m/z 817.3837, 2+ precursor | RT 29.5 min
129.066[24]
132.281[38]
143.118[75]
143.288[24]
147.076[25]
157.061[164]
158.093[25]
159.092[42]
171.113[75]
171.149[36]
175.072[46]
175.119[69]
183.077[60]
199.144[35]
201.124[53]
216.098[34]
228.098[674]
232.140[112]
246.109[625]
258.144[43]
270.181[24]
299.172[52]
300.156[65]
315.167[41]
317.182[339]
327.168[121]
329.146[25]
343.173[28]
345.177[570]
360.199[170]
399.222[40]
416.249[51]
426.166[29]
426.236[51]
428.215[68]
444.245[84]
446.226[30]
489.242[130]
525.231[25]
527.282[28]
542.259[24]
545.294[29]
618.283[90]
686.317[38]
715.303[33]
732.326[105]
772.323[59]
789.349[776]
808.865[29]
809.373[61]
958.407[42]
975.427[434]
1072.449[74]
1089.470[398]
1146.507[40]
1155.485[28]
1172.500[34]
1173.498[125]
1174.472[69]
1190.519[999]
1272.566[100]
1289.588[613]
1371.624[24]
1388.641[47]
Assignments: y1 +R (175.12); y2 +G (232.14); y3 +Q (360.20); y4 +E (489.24); y5 +E (618.28); y6 +N (732.33); y7 +G (789.35); y8 +W (975.43); y9 +N (1089.47); y10 +T (1190.52); y11 +V (1289.59); b2 +SS (175.07); b3 +A (246.11); b4 +V (345.18); b5 +V (444.25); b6 +T (545.29); y1-17 (158.09); y3-17 (343.17); y6-17 (715.30); y7-17 (772.32); y8-17 (958.41); y9-17 (1072.45); y10-18 (1172.50); y10-17 (1173.50); y11-17 (1272.57); y12-17 (1371.62); y12-17(2+) (686.32); b2-18 (157.06); b3-18 (228.10); b4-18 (327.17); b5-18 (426.24); b6-18 (527.28); a2 (147.08); a4 (317.18); a5 (416.25); parent-17(2+) (808.87); int(AV-28) (143.12); int(AV) (171.11); int(VV-28) (171.15); int(VV) (199.14); int(VT) (201.12); int(TN) (216.10); int(SAV) (258.14); int(AVV) (270.18); int(VTN) (315.17); imm W (159.09)
Best match: SSAVVTNWGNEEQGR (99%)
Formula: C67H104N22O26
Monoisotopic mass: 1632.7492 Da
Backbone bonds with an ion: 13 of 14
Observed mass: 1632.753 Da
Termini: one end was not made by the enzyme
Order not fixed by the main ion series: none

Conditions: The protein sample was treated with trypsin for digestion. The spectra were recorded with HCD fragmentation.